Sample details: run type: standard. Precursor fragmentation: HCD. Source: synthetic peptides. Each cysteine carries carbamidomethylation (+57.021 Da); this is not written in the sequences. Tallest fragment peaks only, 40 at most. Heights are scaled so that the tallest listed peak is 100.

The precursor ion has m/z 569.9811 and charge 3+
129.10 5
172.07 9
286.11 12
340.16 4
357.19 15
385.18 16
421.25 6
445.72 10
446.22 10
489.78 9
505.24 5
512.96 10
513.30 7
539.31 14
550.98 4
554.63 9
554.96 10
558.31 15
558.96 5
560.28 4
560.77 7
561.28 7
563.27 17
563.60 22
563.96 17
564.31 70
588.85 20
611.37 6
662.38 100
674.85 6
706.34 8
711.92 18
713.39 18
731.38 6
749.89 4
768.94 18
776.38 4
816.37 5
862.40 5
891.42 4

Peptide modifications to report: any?
Nope.

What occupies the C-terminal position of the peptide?
Arginine, symbol R.

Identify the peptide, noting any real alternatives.
GNNVFVVHKPSAVPSR, secure

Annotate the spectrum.
b2 at 172.07; b3 at 286.11; b4 at 385.18; y8^2+ at 421.25; y9^2+ at 489.78; y14^3+ at 512.96; y10^2+ at 539.31; y15^3+ at 550.98; p-NH3^3+ at 564.31; y11^2+ at 588.85; y12^2+ at 662.38; y13^2+ at 711.92; y7 at 713.39; y14^2+ at 768.94